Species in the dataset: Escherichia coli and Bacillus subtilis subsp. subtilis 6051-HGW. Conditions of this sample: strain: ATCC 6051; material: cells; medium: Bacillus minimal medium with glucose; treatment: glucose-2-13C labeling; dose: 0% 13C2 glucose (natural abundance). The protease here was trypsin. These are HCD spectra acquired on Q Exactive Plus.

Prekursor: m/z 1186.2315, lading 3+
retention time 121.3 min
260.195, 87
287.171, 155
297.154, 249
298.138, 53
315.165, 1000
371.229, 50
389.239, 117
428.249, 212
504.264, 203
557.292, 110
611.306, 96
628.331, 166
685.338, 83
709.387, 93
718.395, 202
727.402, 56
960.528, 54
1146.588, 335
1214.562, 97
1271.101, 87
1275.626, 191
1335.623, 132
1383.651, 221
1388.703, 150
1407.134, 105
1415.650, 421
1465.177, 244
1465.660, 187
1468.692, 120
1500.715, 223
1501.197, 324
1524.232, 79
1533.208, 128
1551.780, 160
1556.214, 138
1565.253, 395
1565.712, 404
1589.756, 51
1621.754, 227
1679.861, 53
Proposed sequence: NSLIEAVC(cam)ELDEELM(ox)DKYLEGEEITIDELK, 99%
Calculated mass: 3555.6736 Da
Error: -0.3 ppm
Backbone bonds with an ion: 18 of 29
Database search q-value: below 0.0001
Taxon: Bacillus subtilis
Stretches of unproven order: N1-L3, D11-D16, G21-E22, E23-I24, T25-I26, L29-K30
Marked peaks:
260.20  y2+
287.17  a3+
297.15  b3-H2O+
298.14  b3-NH3+
315.17  b3+
371.23  y3-H2O+
389.24  y3+
428.25  b4+
504.26  y4+
557.29  b5+
611.31  b6-NH3+
628.33  b6+
709.39  b7-H2O+
718.40  y6+
727.40  b7+
960.53  y8+
1146.59  y10+
1214.56  y20++
1271.10  y21++
1275.63  y11+
1335.62  y22++
1383.65  y23-CH4SO++
1388.70  y12+
1407.13  y23-NH3++
1415.65  y23++
1465.18  y24++
1468.69  y25-CH4SO++
1500.72  y25++
1551.78  y13+
1556.21  y26-H2O++
1565.25  y26++
1589.76  y27-CH4SO++
1621.75  y27++
1679.86  y14+